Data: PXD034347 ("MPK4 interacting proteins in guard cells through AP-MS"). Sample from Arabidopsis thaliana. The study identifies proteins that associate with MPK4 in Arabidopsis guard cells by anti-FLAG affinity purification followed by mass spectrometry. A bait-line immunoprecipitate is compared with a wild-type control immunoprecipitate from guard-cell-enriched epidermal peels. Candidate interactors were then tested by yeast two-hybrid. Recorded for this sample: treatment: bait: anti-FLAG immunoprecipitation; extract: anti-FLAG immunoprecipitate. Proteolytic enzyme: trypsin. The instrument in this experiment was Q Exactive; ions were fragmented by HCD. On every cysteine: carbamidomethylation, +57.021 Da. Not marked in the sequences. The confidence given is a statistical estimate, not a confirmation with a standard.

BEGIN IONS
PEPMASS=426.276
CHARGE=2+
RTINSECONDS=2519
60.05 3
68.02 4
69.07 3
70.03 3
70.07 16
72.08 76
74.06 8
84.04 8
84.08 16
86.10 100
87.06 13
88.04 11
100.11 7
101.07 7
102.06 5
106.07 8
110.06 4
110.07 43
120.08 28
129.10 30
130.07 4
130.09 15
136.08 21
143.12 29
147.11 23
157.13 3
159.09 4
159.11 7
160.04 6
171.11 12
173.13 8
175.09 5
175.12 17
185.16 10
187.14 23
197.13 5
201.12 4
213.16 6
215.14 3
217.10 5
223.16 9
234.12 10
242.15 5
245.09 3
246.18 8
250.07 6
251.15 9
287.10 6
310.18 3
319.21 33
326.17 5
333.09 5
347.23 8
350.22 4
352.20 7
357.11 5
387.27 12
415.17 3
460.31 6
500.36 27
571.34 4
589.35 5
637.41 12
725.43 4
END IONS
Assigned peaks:
* 175.12 = y1 +R
* 387.27 = y3 +VI
* 500.36 = y4 +L
* 251.15 = b2 +HL
* 352.20 = b3 +T
* 223.16 = a2
* 72.08 = imm(V)
* 74.06 = imm(T)
* 86.10 = imm(L/I)
* 110.07 = imm(H)
Sequence: HLTLVIR
Probability correct: 40%
Could also be: HLTIVIR [40%]
Measured neutral mass: 850.537 Da